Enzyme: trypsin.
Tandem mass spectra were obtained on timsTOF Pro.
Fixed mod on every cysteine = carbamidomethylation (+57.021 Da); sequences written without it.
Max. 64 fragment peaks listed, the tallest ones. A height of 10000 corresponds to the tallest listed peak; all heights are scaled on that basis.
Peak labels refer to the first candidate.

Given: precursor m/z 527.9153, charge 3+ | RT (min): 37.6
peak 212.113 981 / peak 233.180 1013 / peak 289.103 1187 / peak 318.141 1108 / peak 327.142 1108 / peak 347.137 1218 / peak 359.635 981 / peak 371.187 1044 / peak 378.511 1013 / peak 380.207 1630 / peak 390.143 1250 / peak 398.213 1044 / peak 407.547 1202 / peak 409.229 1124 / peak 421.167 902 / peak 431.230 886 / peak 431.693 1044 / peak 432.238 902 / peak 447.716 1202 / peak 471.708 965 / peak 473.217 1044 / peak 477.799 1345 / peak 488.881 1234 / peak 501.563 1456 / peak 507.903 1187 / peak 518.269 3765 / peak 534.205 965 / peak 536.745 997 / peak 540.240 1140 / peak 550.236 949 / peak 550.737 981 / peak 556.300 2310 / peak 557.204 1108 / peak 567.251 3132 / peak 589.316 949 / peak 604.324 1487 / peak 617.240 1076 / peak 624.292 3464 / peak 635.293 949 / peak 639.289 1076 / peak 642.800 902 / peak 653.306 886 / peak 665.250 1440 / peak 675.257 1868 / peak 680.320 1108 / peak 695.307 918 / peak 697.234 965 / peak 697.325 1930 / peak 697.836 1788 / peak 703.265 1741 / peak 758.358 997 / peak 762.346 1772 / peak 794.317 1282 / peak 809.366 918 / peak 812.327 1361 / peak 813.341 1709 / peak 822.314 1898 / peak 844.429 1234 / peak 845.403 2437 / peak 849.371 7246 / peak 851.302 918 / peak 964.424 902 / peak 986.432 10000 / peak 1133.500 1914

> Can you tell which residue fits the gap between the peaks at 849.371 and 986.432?
Delta = 137.061; match: histidine (H) (residue mass 137.059).

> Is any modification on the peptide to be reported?
Nope.

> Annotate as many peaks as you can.
518.269 y4, 762.346 y6 +ED, 849.371 y7 +S, 986.432 y8 +H, 1133.500 y9 +F, 567.251 y9++, 697.325 y11++ +FL, 318.141 b3-H2O, 431.230 b4-H2O

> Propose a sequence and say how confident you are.
TSFLFHSEDSHFK
P(correct): 99%

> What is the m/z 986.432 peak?
The peak at m/z 986.432 is the ion y8, which here means the last 8 residues (HSEDSHFK), charge 1+.

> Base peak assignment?
The signal at m/z 986.432 is annotated y8: the last 8 residues (HSEDSHFK), charge 1+.

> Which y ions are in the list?
y4, y6, y7, y8, y9 and y11.

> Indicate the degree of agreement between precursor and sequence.
Calculated m/z 527.9159 implies an error of -1.2 ppm.